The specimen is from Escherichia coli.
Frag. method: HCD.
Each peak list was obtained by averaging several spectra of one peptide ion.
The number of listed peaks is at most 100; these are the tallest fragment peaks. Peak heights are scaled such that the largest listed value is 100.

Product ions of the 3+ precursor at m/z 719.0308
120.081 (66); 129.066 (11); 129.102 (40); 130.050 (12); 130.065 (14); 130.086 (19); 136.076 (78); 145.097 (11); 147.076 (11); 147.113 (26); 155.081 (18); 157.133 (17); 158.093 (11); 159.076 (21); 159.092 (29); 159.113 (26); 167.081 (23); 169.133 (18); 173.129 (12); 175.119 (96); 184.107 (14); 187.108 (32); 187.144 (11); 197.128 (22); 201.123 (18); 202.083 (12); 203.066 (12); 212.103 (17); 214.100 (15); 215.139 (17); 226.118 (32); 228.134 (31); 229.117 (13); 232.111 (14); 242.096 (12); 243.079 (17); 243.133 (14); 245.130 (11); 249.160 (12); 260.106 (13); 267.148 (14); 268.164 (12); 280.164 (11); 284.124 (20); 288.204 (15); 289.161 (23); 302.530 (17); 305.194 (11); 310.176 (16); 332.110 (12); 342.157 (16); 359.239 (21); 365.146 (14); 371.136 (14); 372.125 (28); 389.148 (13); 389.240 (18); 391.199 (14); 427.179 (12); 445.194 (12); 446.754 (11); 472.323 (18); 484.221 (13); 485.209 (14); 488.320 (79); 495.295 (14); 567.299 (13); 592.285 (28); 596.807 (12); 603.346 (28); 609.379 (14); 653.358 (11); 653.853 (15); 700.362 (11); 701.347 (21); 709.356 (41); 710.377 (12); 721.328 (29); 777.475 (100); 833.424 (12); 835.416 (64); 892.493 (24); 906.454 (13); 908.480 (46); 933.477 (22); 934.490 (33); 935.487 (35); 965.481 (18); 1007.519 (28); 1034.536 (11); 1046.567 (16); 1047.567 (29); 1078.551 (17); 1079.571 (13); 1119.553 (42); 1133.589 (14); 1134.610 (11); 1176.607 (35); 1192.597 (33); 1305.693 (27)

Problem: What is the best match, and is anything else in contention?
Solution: VSDASNYLLNADDPAHIALR
Assignment confidence: 99%

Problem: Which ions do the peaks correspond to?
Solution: Imm-Y = 136.076, y1-NH3 = 158.093, a2 = 159.113, y1 = 175.119, b2 = 187.108, b3-H2O = 284.124, y2 = 288.204, y5^2+ = 305.194, y3 = 359.239, internal SNY = 365.146, y7^2+ = 389.240, internal NYL = 391.199, y8^2+ = 446.754, y4 = 472.323, y11^2+ = 596.807, y5 = 609.379, y12^2+ = 653.358, y12^2+ isotope = 653.853, y7 = 777.475, y8 = 892.493, y9 = 1007.519, y10 = 1078.551, y10 isotope = 1079.571, y11 = 1192.597, y12 = 1305.693